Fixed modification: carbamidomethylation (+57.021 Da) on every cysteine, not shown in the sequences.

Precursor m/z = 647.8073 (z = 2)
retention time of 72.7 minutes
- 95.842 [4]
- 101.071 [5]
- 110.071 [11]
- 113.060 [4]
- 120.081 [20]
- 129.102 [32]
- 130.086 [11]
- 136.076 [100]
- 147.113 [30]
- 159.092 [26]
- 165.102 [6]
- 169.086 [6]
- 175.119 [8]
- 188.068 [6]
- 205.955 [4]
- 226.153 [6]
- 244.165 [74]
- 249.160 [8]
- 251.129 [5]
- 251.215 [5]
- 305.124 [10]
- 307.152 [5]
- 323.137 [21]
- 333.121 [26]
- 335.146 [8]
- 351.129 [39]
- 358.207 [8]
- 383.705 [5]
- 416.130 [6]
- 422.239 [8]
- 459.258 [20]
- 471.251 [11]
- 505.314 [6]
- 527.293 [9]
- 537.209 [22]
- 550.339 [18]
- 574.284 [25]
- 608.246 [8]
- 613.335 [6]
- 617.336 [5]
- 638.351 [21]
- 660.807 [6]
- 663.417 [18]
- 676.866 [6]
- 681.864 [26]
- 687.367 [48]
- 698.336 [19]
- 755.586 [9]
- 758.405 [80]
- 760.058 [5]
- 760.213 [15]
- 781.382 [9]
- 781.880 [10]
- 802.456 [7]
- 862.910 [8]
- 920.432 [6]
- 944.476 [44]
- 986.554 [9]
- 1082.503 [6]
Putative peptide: [Carbamyl]-GSYWAIDTNPK - 0.99
Chemical formula: C58H83N15O19 | Backbone bonds with an ion: 9 of 10 | Protein match: Forkhead box protein J3 (FOXJ3, Q9UPW0) | Taxon: Homo sapiens
Assignments: 136.076 Y immonium; 758.405 y7; 244.165 y2; 687.367 y6; 944.476 y8; 351.129 b3; 129.102 y1-H2O; 147.113 y1; 333.121 b3-H2O; 159.092 W immonium; 574.284 y5; 537.209 b4; 323.137 a3; 459.258 y4; 130.086 y1-NH3; 358.207 y3; 608.246 b5; 188.068 b2; 226.153 y2-H2O

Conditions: Taxon: Homo sapiens. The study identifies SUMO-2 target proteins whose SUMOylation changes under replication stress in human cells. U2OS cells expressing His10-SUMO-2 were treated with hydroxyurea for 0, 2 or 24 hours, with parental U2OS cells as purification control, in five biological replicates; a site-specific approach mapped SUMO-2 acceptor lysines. Recorded for this sample: strain: U2OS; extract: His10-SUMO-2 conjugate purification (denaturing). Digestion: trypsin. Spectra were acquired by HCD fragmentation.